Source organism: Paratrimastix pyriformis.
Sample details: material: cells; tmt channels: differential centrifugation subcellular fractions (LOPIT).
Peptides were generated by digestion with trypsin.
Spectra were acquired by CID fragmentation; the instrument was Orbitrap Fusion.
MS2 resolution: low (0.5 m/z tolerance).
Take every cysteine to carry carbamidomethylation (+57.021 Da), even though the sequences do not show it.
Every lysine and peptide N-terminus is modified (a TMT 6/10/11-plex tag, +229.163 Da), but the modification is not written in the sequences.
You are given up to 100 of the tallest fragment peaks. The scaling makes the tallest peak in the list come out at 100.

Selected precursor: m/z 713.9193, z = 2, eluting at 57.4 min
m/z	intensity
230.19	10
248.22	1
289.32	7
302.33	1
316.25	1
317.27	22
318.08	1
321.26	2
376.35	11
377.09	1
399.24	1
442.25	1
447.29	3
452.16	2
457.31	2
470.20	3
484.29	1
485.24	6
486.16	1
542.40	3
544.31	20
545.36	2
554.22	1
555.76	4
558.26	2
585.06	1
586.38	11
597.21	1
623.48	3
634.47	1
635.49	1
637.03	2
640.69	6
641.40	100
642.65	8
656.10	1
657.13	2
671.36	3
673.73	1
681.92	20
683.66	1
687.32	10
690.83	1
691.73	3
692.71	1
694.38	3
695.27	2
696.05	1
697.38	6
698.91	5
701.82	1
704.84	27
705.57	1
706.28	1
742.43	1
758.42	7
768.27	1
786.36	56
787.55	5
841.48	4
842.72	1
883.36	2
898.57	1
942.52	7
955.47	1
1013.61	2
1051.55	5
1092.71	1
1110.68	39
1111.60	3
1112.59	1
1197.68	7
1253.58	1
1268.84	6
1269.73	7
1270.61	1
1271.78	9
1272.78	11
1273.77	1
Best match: SPATEAPPAK, probability 99%
Molecular formula: C58[13C]8H109N13[15N]2O19 | Theoretical neutral mass: 1425.8233 Da | Bonds covered: 7 of 9 | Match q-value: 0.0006 | Source protein: Histone H2B (PAPYR_3997, A0ABQ8UJD0) | Protein positions: 10-19 | Stretches of unproven order: P2-A3, E5-A6
Explained peaks:
y4: 641.40
b6: 786.36
y9: 1110.68
precursor-H2O^2+: 704.84
b1: 317.27
y3: 544.31
b4: 586.38
y1: 376.35
a5: 687.32
y7: 942.52
a6: 758.42
a1: 289.32
b5-H2O: 697.38
b3: 485.24
b6 M+1: 787.55
b9: 1051.55
y6: 841.48
y9^2+: 555.76
y2: 447.29
y4-H2O: 623.48
y9 M+1: 1111.60
y5-H2O: 694.38
a3: 457.31
y3 M+1: 545.36
y5-H2O M+1: 695.27
b3 M+1: 486.16